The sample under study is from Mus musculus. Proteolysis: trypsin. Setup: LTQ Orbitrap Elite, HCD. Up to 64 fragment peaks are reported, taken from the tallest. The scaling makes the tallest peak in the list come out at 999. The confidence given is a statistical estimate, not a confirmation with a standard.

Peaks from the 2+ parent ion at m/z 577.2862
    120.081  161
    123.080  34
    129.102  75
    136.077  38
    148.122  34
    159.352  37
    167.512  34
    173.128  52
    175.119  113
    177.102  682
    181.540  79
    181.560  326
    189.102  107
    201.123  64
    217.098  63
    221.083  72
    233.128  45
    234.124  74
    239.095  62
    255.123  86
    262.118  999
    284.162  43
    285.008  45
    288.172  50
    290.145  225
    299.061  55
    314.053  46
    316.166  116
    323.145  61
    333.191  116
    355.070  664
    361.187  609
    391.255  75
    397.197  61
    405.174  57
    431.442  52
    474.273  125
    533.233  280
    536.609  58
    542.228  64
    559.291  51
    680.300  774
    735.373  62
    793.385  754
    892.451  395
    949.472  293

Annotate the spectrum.
175.12: y1 +R; 290.15: y2 +D; 405.17: y3 +D; 533.23: y4 +Q; 680.30: y5 +F; 793.39: y6 +L; 397.20: y6(2+); 892.45: y7 +V; 949.47: y8 +G; 262.12: b2 +(cam)-FG; 361.19: b3 +V; 474.27: b4 +L; 177.10: a1; 234.12: a2; 333.19: a3; 120.08: imm F

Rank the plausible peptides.
#1 (cam)-FGVLFQDDR	90%

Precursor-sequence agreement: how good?
The error is +1.3 ppm relative to the theoretical m/z of 577.2855.